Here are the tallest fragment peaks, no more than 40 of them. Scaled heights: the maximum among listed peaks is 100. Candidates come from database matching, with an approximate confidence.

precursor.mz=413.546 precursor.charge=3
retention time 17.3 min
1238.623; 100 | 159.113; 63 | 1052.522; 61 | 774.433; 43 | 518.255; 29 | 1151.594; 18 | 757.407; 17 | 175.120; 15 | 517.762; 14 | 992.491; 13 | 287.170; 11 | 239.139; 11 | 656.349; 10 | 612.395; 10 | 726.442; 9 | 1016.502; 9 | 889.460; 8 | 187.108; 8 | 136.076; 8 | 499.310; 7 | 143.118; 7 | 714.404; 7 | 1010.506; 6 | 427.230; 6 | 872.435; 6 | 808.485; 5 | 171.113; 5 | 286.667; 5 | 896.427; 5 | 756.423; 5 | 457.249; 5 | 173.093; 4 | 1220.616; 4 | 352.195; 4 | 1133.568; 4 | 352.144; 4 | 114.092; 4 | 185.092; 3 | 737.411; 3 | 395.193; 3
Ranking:
1. SVYDSRARER (confidence 0.99)
Modifications: none | Backbone bonds with an ion: 5 of 9 | Protein: Sentrin-specific protease 1 (SENP1, Q9P0U3) | Location: 347-356 | Neutral mass: 1237.616 Da | Order taken from the database: S5-E9
Ion assignments: 1238.623 -> precursor; 159.113 -> a2; 1052.522 -> y8; 774.433 -> y6; 518.255 -> y8-NH3++; 1151.594 -> y9; 757.407 -> y6-NH3; 175.120 -> y1; 517.762 -> y8-H2O++; 889.460 -> y7; 187.108 -> b2; 136.076 -> immonium Y; 872.435 -> y7-NH3; 756.423 -> y6-H2O

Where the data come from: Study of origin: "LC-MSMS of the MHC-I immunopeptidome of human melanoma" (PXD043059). The sample comes from Homo sapiens. Recorded for this sample: extract: MHC class I immunoprecipitated peptides. The workflow contained no protease digestion step. MS used: orbitrap.